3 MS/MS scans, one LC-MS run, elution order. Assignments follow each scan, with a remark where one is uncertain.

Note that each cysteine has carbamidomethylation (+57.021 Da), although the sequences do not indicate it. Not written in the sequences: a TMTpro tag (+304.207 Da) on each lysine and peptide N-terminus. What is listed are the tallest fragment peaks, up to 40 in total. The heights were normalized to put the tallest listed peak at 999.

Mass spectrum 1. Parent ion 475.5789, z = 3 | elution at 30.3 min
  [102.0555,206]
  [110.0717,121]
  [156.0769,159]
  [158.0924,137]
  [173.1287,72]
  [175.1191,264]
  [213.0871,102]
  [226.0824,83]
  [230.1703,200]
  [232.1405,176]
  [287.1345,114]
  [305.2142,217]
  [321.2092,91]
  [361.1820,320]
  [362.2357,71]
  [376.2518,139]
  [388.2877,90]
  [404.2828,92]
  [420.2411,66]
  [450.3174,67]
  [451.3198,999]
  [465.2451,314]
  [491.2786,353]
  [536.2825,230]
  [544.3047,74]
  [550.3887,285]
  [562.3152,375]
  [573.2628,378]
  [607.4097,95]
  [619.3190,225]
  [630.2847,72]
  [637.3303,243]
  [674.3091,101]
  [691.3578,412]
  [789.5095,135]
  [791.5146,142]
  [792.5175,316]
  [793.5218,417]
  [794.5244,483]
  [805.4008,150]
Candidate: CATITPDEGR via the M+1 peak
Certainty: near certain, 99%
Also possible: n/a
Theoretical neutral mass: 1422.7098 Da | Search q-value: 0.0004 | Observed mass: 1423.715 Da (M+1 peak)
Peak assignments:
E immonium: 102.06
y1-NH3: 158.09
y1: 175.12
y2: 232.14
y5 2+: 287.13
tag ion: 305.21
y3: 361.18
b1: 465.25
b2: 536.28
y5: 573.26
b3-H2O: 619.32
b3: 637.33
y6: 674.31

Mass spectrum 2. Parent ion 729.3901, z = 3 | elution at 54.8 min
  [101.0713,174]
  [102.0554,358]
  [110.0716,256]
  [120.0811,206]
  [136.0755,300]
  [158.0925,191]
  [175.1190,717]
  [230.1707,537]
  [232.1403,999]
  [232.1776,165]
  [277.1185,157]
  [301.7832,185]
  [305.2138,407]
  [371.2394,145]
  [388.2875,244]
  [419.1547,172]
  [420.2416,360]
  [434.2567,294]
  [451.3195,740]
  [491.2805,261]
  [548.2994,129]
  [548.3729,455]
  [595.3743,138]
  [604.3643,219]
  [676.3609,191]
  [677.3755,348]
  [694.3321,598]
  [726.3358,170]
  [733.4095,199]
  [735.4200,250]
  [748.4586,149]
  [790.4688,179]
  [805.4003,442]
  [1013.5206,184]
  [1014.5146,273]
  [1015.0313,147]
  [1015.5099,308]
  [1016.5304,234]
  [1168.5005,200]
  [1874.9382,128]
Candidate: DAIEEMNGKELDGR via the M+1 peak
Certainty: likely, 80%
Also possible: n/a
Observed mass: 2185.148 Da (M+1 peak)
Peak assignments:
E immonium: 102.06
y1-NH3: 158.09
y1: 175.12
y2: 232.14
tag ion: 305.21
b1: 420.24
b2: 491.28
b3: 604.36
b4: 733.41
MNGK internal: 735.42
KELD internal: 790.47

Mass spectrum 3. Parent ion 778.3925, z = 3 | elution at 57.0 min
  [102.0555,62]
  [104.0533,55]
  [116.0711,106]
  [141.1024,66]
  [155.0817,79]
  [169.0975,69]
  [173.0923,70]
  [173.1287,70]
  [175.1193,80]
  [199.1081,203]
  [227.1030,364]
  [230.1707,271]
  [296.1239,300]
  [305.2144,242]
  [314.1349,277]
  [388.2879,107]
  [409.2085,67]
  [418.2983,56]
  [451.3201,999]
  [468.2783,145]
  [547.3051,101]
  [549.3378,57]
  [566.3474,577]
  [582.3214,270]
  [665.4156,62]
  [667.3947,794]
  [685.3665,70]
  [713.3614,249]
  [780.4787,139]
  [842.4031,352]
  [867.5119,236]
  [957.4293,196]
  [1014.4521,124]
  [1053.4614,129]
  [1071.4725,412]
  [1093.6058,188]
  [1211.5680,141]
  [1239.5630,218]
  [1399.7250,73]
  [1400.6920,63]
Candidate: YNMEN[Deamidated]GGPAPESITDK via the M+1 peak
Certainty: very likely, 90%
Also possible: n/a
Theoretical neutral mass: 2331.1550 Da | Observed mass: 2332.156 Da (M+1 peak)
Peak assignments:
E immonium: 102.06
M immonium: 104.05
PA-CO internal: 141.10
GP internal: 155.08
PA internal: 169.10
PE-CO internal: 199.11
PE internal: 227.10
PES-H2O internal: 296.12
tag ion: 305.21
PES internal: 314.13
y1: 451.32
b1: 468.28
y7 2+: 547.31
y2: 566.35
b2: 582.32
y3: 667.39
a3: 685.37
b3: 713.36
y4: 780.48
b4: 842.40
y5: 867.51
b5: 957.43
b6: 1014.45
b7-H2O: 1053.46
b7: 1071.47
y7: 1093.61
a9: 1211.57
b9: 1239.56

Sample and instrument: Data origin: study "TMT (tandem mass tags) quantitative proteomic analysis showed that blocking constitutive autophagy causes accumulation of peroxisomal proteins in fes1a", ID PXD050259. Sample origin: Arabidopsis thaliana. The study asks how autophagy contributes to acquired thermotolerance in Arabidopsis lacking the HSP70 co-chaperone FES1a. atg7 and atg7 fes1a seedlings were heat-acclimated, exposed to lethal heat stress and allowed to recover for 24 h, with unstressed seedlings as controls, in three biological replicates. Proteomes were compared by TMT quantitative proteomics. Recorded for this sample: material: seedlings; medium: MS solid medium. The digestion used trypsin. The spectra come from Q Exactive HF, and fragmentation was by HCD.